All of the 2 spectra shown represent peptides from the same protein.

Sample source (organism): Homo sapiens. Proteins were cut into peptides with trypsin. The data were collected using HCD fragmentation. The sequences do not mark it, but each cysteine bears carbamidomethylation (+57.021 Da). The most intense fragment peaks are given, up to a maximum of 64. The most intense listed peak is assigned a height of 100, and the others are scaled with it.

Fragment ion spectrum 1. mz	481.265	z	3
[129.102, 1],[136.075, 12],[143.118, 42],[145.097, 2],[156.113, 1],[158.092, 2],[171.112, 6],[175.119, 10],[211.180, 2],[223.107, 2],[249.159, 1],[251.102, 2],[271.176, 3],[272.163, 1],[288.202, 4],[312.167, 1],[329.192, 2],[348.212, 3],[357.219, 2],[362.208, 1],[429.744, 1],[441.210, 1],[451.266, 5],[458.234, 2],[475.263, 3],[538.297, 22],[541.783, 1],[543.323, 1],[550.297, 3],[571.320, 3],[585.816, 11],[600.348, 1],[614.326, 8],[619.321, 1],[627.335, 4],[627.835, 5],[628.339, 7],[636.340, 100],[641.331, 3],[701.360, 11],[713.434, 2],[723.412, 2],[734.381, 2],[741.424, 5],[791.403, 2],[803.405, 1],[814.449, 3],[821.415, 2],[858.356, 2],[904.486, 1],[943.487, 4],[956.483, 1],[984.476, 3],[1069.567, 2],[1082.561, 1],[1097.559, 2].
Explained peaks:
| m/z | ion |
|---|---|
| 175.119 | y1 +R |
| 288.202 | y2 +L |
| 451.266 | y3 +Y |
| 538.297 | y4 +S |
| 701.360 | y5 +Y |
| 814.449 | y6 +L |
| 943.487 | y7 +E |
| 550.297 | y8^2 +R |
| 585.816 | y9^2 +A |
| 636.340 | y10^2 +T |
| 171.112 | b2 +GI |
| 272.163 | b3 +T |
| 628.339 | b6 +ARE |
| 741.424 | b7 +L |
| 904.486 | b8 +Y |
| 158.092 | y1-NH3 |
| 271.176 | y2-NH3 |
| 1082.561 | y8-NH3 |
| 541.783 | y8-NH3^2 |
| 627.335 | y10-H2O^2 |
| 723.412 | b7-H2O |
| 362.208 | b7-H2O^2 |
| 143.118 | a2 |
| 600.348 | a6 |
| 713.434 | a7 |
| 475.263 | precursor-H2O^3 |
| 223.107 | int(YS-CO) |
| 251.102 | int(YS) |
| 329.192 | int(TAR) |
| 458.234 | int(TARE) |
| 136.075 | immonium Y |
| 627.835 | y10-H2O^2 13C |
Top hit: GITARELYSYLR
Probability correct: 99%

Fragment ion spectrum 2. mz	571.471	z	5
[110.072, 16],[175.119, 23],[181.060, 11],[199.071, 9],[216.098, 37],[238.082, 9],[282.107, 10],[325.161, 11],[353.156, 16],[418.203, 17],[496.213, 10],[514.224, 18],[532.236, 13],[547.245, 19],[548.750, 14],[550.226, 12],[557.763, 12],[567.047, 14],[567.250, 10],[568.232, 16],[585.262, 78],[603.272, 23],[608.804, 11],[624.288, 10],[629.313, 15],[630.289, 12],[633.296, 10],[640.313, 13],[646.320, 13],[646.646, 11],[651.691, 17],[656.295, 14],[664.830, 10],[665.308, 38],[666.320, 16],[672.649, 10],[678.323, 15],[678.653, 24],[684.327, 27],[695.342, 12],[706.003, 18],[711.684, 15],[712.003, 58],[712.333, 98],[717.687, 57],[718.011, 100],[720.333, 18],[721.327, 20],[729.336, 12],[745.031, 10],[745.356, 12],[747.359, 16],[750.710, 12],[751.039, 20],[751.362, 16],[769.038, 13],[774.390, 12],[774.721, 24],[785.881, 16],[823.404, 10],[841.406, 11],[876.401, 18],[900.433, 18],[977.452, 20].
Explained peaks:
| m/z | ion |
|---|---|
| 175.119 | y1 +R |
| 418.203 | y3 +QD |
| 547.245 | y4 +E |
| 646.320 | y5 +V |
| 747.359 | y6 +T |
| 876.401 | y7 +E |
| 977.452 | y8 +T |
| 557.763 | y9^2 +H |
| 665.308 | y12^2 +AGS |
| 729.336 | y13^2 +Q |
| 785.881 | y14^2 +I |
| 900.433 | y16^2 +TQ |
| 684.327 | y19^3 +GGH |
| 718.011 | y20^3 +T |
| 751.039 | y21^3 +V |
| 774.721 | y22^3 +A |
| 216.098 | b2 +SQ |
| 532.236 | b5 +TSQ |
| 603.272 | b6 +A |
| 548.750 | y9-H2O^2 |
| 656.295 | y12-H2O^2 |
| 720.333 | y13-H2O^2 |
| 841.406 | y15-NH3^2 |
| 199.071 | b2-NH3 |
| 514.224 | b5-H2O |
| 585.262 | b6-H2O |
| 633.296 | b13-H2O^2 |
| 353.156 | int(TGGH) |
| 110.072 | immonium H |
Top hit: SQTSQAVTGGHTQIQAGSHTETVEQDR
Probability correct: 99%

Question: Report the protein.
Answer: Cornulin (CRNN, Q9UBG3).

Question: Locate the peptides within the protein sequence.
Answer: SQTSQAVTGGHTQIQAGSHTETVEQDR (336-362), GITARELYSYLR (480-491).

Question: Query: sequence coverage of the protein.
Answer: Residues covered: 39; residues in the protein: 495; coverage: 8%.